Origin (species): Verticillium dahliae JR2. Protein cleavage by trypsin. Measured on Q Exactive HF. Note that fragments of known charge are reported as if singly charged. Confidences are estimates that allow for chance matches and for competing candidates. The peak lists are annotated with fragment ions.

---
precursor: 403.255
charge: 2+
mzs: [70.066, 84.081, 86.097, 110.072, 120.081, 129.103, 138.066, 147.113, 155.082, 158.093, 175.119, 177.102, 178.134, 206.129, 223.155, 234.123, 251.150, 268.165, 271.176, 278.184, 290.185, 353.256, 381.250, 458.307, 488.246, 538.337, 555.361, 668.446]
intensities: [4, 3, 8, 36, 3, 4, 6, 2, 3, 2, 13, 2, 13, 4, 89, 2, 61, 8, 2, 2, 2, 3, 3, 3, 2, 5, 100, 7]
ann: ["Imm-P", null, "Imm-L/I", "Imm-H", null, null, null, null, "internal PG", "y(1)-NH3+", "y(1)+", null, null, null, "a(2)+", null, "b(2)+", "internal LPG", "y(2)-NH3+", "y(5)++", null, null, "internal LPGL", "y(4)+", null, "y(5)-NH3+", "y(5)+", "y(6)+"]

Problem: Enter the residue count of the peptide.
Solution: Peptide length = 7 residues.

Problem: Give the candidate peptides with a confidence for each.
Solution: HLPGLLR (confidence 0.99)

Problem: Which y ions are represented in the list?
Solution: y1, y4, y5 and y6.

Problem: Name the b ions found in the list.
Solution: b2.

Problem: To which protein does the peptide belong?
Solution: Inorganic pyrophosphatase (BJF96_g1998, A0A2J8CCJ2), residues 180 to 186.

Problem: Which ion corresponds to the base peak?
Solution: m/z 555.361 corresponds to y(5)+, i.e. the last 5 residues (PGLLR), charge 1+.